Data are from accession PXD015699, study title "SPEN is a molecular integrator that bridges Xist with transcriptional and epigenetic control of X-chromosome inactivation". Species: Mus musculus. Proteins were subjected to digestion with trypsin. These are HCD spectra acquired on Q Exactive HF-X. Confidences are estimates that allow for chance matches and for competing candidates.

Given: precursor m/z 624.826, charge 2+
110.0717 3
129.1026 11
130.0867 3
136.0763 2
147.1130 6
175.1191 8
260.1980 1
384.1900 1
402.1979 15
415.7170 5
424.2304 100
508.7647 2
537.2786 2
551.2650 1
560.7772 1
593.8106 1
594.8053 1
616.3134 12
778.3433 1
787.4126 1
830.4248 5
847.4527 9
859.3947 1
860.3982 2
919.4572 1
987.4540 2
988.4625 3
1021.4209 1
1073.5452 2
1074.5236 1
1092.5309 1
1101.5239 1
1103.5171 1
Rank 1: KASDPGRFTNR
Probability: 0.90
Runners-up: none
Elemental formula: C52H85N19O17
Theoretical neutral mass: 1247.6371 Da
Matched intensity: 76%
Bonds covered: 4 of 10
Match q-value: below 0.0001
Organism: Mus musculus
Measured neutral mass: 1247.637 Da
Fragment ions: y7^2 = 424.2304 | b4 = 402.1979 | parent-NH3^2 = 616.3134 | y7 = 847.4527 | y1 = 175.1191 | y7-NH3 = 830.4248 | y7-NH3^2 = 415.7170 | y4 = 537.2786 | b10 = 1074.5236 | y10^2 = 560.7772 | y10-NH3 = 1103.5171 | b4-H2O = 384.1900